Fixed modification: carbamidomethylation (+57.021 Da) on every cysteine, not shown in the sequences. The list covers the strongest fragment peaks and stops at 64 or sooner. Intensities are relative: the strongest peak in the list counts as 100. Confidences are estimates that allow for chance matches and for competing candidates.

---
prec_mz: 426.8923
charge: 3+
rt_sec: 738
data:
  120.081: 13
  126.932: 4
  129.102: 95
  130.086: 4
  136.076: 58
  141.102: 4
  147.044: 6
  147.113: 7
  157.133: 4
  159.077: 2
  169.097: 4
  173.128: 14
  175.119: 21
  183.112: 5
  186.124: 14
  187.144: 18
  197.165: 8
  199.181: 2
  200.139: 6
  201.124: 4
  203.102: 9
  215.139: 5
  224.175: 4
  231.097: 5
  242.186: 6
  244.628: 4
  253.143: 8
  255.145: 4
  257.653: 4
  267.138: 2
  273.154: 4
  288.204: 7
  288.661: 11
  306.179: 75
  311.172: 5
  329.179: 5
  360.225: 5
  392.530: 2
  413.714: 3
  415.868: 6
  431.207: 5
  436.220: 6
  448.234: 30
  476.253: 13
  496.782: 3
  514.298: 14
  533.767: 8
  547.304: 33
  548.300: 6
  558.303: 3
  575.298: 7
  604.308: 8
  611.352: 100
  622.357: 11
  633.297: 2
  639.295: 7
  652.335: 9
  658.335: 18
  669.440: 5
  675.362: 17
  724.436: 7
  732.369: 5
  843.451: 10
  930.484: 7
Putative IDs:
* YGKSPAQVCIR	confident
Formula: C55H91N17O16S
Error: +0.0 ppm
Intensity explained: 30%
Cleavages seen: 9 of 10
From protein: Alcohol dehydrogenase [NADP(+)] (Akr1a1, A0A2B4SN99)
Location: 237-247
Species: Stylophora pistillata
Fragment annotation: 175.12 y1; 288.20 y2; 448.23 y3; 547.30 y4; 675.36 y5; 843.45 y7; 930.48 y8; 558.30 y10++; 436.22 b4; 267.14 b5++; 604.31 b6; 732.37 b7; 431.21 y3-NH3; 658.34 y5-NH3; 413.71 y7-NH3++; 255.15 int GKS-H2O; 273.15 int GKS; 136.08 Imm-Y

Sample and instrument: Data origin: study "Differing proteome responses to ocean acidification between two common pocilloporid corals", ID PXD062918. organism=Stylophora pistillata. The study asks how two pocilloporid corals, Stylophora pistillata and Pocillopora damicornis, adjust their proteomes to ocean acidification. Colonies were kept for about two months in seawater at control (~480 ppm), moderate (~940 ppm) or high (~2800 ppm) pCO2, and whole-body tissue was analysed by label-free quantitative proteomics with three or more replicates per species and treatment. Recorded for this sample: material: whole body tissue; treatment: seawater pCO2 ~940 ppm; time: 62 days; medium: seawater at 28 C; method: Q Exactive HF, label-free. Protease used: trypsin. Method used for fragmentation: HCD.